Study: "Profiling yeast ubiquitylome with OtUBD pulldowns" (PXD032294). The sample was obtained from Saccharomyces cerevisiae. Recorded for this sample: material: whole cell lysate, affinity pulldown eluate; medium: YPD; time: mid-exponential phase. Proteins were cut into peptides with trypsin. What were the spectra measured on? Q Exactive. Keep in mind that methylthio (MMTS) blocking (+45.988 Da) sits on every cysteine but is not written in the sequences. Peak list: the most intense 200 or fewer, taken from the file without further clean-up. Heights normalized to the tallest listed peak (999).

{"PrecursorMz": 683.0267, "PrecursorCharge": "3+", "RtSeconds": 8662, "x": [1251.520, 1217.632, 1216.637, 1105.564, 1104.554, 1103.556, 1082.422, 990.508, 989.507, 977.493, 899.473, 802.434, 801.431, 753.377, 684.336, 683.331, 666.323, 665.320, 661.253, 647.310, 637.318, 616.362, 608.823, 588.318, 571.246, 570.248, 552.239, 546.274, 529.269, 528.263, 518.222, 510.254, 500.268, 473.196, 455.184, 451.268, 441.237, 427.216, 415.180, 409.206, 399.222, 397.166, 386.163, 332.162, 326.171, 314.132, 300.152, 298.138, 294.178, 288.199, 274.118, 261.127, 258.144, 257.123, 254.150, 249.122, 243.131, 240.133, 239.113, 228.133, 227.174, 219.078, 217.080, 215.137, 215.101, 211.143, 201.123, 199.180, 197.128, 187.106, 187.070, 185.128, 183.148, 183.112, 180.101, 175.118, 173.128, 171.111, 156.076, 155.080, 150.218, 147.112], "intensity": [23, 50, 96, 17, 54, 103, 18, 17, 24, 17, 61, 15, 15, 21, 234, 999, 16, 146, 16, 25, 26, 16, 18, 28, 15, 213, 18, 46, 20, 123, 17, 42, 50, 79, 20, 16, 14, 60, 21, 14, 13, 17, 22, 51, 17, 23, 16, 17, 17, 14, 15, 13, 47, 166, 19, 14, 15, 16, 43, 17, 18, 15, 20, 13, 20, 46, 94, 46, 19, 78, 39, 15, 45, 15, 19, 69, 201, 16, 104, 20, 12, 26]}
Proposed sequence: SLGELM[+15.9949]AIINSTNVHYIR (99%)
PTMs: oxidation on M6
Bonds covered: 12 of 17
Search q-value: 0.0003
Source protein: Myosin-4 (MYO4, P32492)
Position in protein: 646-663
Taxon: Saccharomyces cerevisiae
Measured neutral mass: 2046.058 Da
Stretches of unproven order: S1-L2, E4-L5, A7-I8, S11-T12, N13-V14
Assigned peaks:
- 173.13: a2
- 1103.56: y9
- 1216.64: y10
- 201.12: b2
- 175.12: y1
- 1104.55: y9 isotope
- 332.16: int(LM[+15.9949]A)
- 1217.63: y10 isotope
- 500.27: b5
- 258.14: b3
- 588.32: y4
- 647.31: b6
- 989.51: y8
- 608.82: y10 2+
- 1105.56: y9 2nd isotope
- 990.51: y8 isotope
- 451.27: y3
- 300.15: int(LGE)
- 240.13: b3-H2O
- 801.43: y6
- 183.11: b2-H2O
- 802.43: y6 isotope
- 288.20: y2